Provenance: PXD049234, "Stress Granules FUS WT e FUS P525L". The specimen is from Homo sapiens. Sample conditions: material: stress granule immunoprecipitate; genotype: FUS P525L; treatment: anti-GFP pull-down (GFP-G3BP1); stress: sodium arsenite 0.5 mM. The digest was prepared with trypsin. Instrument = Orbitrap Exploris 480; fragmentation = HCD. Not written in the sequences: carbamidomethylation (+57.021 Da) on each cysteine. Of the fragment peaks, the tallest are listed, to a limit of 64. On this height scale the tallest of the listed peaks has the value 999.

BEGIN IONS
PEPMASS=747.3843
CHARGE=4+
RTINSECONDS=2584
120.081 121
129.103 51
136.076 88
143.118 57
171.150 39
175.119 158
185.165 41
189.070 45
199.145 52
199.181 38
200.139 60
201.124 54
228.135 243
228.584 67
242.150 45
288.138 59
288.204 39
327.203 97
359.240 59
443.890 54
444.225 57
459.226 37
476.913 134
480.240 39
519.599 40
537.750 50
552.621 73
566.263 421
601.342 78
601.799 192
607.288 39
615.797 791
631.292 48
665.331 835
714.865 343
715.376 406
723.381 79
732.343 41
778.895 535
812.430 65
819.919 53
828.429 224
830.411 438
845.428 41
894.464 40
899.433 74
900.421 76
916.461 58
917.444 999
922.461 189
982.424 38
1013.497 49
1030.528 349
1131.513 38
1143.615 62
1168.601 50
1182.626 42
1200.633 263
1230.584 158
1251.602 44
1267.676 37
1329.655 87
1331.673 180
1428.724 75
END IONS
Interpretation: HVDAHATLNDGVVVQVMGLLSN[Deamidated]NNQALR (high) or HVDAHATLNDGVVVQVMGLLSNN[Deamidated]NQALR (very low)
The doubt is over which residue is modified.
Formula: C126H208N40O42S
Theoretical neutral mass: 2985.5091 Da
Explained intensity: 84%
Bond coverage: 20 of 27
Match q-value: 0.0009
Species: Homo sapiens
Order taken from the database: H1-A6, N22-N23, N24-Q25
Peak assignments for the leading candidate: 171.150 int VV-CO | 175.119 y1 | 189.070 int MG | 199.145 int VV | 200.139 int LN-CO | 201.124 int LS | 228.135 int LN | 288.138 int VMG | 288.204 y2 | 327.203 int VVQ | 359.240 y3 | 443.890 b13(3+) | 444.225 b13(3+) isotope | 459.226 y8(2+) | 476.913 b14(3+) | 480.240 b9(2+) | 519.599 b15(3+) | 537.750 b10(2+) | 552.621 b16(3+) | 566.263 b11(2+) | 601.342 y5 | 607.288 b12-NH3(2+) | 615.797 b12(2+) | 631.292 b6 | 665.331 b13(2+) | 714.865 b14(2+) | 732.343 b7 | 778.895 b15(2+) | 819.919 b16-NH3(2+) | 828.429 b16(2+) | 830.411 y7 | 845.428 b8 | 899.433 y8-H2O | 900.421 y8-NH3 | 917.444 y8 | 922.461 b18(2+) | 1013.497 y9-NH3 | 1030.528 y9 | 1131.513 b11 | 1143.615 y10 | 1182.626 y11-H2O | 1200.633 y11 | 1230.584 b12 | 1329.655 b13 | 1331.673 y12 | 1428.724 b14